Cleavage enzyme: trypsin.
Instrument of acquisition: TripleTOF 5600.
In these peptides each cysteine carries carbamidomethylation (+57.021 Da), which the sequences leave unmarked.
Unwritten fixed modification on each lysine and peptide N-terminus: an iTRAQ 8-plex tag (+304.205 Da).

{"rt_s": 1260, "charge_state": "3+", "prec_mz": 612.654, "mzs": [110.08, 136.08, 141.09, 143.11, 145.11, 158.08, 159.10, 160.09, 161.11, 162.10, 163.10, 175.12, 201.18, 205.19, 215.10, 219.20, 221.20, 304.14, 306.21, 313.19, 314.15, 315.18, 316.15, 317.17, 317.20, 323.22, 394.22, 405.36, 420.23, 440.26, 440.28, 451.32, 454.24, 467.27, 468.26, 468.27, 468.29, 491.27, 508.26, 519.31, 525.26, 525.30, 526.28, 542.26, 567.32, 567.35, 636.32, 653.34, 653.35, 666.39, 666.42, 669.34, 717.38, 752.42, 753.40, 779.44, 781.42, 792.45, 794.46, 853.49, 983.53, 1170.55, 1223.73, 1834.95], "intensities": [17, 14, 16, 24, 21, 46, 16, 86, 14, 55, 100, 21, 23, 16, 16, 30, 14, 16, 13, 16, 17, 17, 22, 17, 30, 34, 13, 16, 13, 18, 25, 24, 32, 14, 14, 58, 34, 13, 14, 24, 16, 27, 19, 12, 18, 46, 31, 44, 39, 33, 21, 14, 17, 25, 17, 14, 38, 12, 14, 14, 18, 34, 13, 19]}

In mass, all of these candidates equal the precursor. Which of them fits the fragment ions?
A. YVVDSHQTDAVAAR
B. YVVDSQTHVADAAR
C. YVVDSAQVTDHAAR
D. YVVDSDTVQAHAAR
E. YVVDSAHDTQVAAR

Choice D (YVVDSDTVQAHAAR). A count of matched b and y ions gives 6 for A, 6 for B, 6 for C, 9 for D and 6 for E.

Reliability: 99%
Peak identities:
159.10,y3(2+)
175.12,y1
316.15,internal-DTV
440.28,a1
468.27,b1
508.26,y5-NH3
525.30,y5
567.35,b2
636.32,y6-NH3
653.35,y6
666.42,b3
752.42,y7
1170.55,y11